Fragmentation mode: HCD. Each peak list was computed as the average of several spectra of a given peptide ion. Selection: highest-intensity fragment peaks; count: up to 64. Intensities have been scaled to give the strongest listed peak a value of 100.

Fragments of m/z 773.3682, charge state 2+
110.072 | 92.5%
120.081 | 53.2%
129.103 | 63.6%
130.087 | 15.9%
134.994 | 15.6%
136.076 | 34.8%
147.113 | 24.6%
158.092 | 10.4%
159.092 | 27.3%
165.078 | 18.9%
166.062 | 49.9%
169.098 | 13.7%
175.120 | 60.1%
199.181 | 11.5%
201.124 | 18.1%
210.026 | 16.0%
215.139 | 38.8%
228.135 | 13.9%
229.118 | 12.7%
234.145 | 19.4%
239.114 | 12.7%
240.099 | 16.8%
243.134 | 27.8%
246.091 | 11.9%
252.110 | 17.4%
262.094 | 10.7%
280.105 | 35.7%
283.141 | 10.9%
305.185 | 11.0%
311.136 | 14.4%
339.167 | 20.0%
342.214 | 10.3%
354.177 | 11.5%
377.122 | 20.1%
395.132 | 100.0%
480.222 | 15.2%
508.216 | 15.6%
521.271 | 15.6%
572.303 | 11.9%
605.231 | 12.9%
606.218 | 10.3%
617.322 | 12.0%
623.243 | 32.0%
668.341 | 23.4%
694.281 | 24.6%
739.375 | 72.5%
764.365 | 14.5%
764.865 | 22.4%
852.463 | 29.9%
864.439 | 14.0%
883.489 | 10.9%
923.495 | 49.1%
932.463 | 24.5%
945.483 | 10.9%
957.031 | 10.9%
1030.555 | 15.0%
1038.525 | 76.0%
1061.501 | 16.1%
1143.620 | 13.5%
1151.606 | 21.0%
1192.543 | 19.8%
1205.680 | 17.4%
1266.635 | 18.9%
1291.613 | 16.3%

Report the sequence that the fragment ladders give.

The precursor at m/z 773.3682 with charge 2+ has a neutral mass of 1544.722 Da.

y series (read from the C-terminus; start 19.018, water plus a proton):
y1 175.120: +156.102 = R
y 521.271: +346.151 = an unread stretch
y 668.341: +147.070 = F
y 739.375: +71.034 = A
y 852.463: +113.088 = L/I
y 923.495: +71.032 = A
y 1038.525: +115.030 = D
y 1151.606: +113.081 = L/I
y 1266.635: +115.029 = D
The whole peptide (MH+) lies 279.09 above the last y ion, matching an unread stretch

The b series is read from the N-terminus and starts from a proton (1.007):
b1 166.062: +165.055 = H with the terminal +27.99
b2 280.105: +114.043 = N
b3 395.132: +115.027 = D
b4 508.216: +113.084 = L/I
b5 623.243: +115.027 = D
b6 694.281: +71.038 = A

So far the sequence reads [Formyl]-HNDLDALAF{346.151}R, with masses in place of the unread parts. I and L are not distinguished.

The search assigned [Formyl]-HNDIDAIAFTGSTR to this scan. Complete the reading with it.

Gap 346.151 -> TGST (346.149)
Total: 1544.722 Da calculated, 1544.722 Da from the precursor.

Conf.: 99%
Assigned peaks:
  110.072 imm H
  120.081 imm F
  158.092 y1-NH3
  166.062 b1
  175.120 y1
  201.124 DI-CO internal
  229.118 DI internal
  252.110 a2
  262.094 b2-H2O
  280.105 b2
  377.122 b3-H2O
  395.132 b3
  480.222 a4
  508.216 b4
  521.271 y5
  605.231 b5-H2O
  606.218 b5-NH3
  623.243 b5
  668.341 y6
  694.281 b6
  739.375 y7
  764.365 precursor-H2O++
  764.865 precursor-H2O++ isotope
  852.463 y8
  923.495 y9
  1038.525 y10
  1151.606 y11
  1266.635 y12